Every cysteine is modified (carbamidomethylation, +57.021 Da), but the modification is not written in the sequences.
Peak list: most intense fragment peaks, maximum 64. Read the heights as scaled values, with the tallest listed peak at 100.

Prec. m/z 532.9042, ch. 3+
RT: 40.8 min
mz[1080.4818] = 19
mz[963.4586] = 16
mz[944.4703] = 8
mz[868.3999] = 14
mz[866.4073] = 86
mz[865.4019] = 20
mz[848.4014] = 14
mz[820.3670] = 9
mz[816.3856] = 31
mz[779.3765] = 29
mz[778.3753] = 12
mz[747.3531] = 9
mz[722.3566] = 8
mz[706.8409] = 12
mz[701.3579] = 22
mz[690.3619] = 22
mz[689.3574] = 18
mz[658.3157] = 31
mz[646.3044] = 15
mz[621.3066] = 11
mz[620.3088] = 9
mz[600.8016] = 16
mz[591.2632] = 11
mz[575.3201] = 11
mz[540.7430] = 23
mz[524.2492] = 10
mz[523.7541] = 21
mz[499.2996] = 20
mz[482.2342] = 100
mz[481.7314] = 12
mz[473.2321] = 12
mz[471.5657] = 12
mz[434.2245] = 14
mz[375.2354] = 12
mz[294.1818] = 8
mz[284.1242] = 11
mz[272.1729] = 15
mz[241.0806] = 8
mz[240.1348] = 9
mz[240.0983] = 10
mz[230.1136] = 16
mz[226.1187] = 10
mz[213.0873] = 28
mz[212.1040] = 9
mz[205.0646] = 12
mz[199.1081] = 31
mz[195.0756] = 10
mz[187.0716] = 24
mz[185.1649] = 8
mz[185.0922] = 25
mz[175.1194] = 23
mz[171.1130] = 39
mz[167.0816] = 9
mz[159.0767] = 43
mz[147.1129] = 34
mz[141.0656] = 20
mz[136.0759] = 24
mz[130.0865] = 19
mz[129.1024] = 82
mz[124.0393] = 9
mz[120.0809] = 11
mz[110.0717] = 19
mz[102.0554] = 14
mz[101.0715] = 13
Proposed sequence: ADTQTPDECREFK
Match probability: 99%
Runners-up: none found
Formula: C65H101N19O26S | Monoisotopic mass: 1595.6886 Da | Intensity explained: 25% | Bond coverage: 6 of 12 | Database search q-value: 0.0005 | Precursor neutral mass: 1595.691 Da | Order taken from the database: A1-D2, T3-Q4, P6-D7, E8-E11
Peak identities:
y1-H2O 129.1024
a2 159.0767
y1 147.1129
b2 187.0716
y8^2 540.7430
y8 1080.4818
y1-NH3 130.0865
y6 868.3999
imm E 102.0554
imm Q 101.0715
y9^2 591.2632
imm F 120.0809
y2 294.1818
Another precursor seems to contribute: TPSGTWSAEK, charge 2, m/z 532.26; its peaks: b2 199.1081, y4 434.2245, y5 620.3088, y7 778.3753, y8 865.4019

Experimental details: This one is from Dreissena rostriformis bugensis. Digested with trypsin. The instrument was Q Exactive HF-X.